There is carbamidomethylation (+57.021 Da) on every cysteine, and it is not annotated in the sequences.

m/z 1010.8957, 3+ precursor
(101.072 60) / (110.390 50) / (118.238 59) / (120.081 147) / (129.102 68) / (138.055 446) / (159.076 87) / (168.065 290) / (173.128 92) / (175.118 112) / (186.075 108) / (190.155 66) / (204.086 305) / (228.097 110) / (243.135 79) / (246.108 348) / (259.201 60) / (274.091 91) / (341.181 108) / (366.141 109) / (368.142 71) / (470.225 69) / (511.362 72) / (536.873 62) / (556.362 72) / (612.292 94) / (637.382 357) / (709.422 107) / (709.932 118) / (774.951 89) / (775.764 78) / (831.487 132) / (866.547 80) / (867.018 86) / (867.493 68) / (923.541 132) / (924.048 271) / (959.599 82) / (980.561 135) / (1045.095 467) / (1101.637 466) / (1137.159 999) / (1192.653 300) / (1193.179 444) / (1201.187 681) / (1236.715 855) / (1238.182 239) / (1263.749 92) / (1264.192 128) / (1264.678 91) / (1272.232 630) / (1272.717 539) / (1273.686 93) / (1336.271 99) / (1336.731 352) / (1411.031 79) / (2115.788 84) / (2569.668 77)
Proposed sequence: TGSLEAAQALQ[Deamidated]NLALMRPELVIPPVLER, more likely than not, 80%; else TGSLEAAQALQN[Deamidated]LALMRPELVIPPVLER, less likely, 15%
The peaks do not settle the modification site.
From protein: Proteasome activator complex subunit 4 (PSME4, Q14997); Protein positions: 412-439
Peaks accounted for for the leading candidate:
175.118 → y1 +R
709.422 → y12(2+)
774.951 → y13(2+) +M
831.487 → y14(2+) +L
867.018 → y15(2+) +A
923.541 → y16(2+) +L
980.561 → y17(2+) +N
1045.095 → y18(2+) +Q[Deamidated]
1101.637 → y19(2+) +L
1137.159 → y20(2+) +A
1201.187 → y21(2+) +Q
1236.715 → y22(2+) +A
1272.232 → y23(2+) +A
1336.731 → y24(2+) +E
159.076 → b2 +TG
246.108 → b3 +S
1192.653 → y21-NH3(2+)
228.097 → b3-H2O
341.181 → b4-H2O
470.225 → b5-H2O
612.292 → b7-H2O
243.135 → int. LE
101.072 → immonium Q
924.048 → y16(2+) isotope

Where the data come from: Sample organism: Homo sapiens. The sample: material: ejaculated spermatozoa. Protein digestion was performed with trypsin. Fragmented using HCD.